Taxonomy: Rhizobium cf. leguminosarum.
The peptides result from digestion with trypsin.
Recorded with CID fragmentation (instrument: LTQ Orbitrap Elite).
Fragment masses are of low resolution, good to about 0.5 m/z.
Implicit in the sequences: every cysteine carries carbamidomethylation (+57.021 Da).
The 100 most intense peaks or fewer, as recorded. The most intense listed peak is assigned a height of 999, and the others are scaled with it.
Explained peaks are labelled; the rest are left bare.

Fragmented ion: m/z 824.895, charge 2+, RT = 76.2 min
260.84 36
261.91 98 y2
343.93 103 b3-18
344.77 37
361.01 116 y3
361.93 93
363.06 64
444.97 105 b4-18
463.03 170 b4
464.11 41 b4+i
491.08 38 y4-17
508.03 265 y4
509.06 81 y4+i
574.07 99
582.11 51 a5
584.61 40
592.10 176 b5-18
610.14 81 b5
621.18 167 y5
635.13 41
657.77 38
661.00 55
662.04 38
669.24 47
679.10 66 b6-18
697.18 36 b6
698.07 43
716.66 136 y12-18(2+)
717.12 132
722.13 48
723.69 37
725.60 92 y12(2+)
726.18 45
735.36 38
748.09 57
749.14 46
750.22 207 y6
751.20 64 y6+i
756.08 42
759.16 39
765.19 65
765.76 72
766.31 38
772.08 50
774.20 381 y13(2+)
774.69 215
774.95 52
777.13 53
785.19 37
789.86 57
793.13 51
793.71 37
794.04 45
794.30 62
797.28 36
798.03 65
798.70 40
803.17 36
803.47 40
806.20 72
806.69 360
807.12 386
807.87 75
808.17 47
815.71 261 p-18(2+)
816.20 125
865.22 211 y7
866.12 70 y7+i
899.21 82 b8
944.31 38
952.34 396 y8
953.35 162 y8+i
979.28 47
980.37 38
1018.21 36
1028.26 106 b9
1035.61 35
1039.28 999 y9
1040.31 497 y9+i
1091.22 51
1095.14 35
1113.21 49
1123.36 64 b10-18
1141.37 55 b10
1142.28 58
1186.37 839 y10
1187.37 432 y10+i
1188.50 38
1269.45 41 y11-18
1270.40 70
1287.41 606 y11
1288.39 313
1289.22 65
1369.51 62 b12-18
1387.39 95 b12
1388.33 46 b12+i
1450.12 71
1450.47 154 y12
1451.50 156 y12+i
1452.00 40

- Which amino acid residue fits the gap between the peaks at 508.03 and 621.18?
  Observed difference: 113.15. Matching residue: leucine or isoleucine (L/I). Residue mass: 113.08.

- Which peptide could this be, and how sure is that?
  * TPYTFSSDELFVSR, 99%